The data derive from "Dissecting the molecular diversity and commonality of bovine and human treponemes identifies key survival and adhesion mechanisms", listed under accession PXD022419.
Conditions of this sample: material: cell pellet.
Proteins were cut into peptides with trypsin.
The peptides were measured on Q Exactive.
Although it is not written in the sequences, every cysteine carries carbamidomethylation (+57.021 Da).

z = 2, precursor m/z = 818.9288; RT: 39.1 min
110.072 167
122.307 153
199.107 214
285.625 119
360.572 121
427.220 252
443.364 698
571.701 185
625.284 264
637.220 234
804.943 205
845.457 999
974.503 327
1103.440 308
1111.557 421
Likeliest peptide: TPVEVHEGPGFVVNR - probable
Mods: none; Calculated mass: 1635.8369 Da; Precursor error: +3.8 ppm; Bonds covered: 5 of 14; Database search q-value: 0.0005; From protein: 3-hydroxybutyryl-CoA dehydrogenase (HMPREF9195_00258, A0AA87TFI9); Stretches of unproven order: T1-P2, V3-E4, G8-R15
Peak identities:
110.072 167 Imm-H
122.307 153 ?
199.107 214 b2
285.625 119 ?
360.572 121 ?
427.220 252 b4
443.364 698 ?
571.701 185 ?
625.284 264 ?
637.220 234 ?
804.943 205 ?
845.457 999 y8
974.503 327 y9
1103.440 308 ?
1111.557 421 y10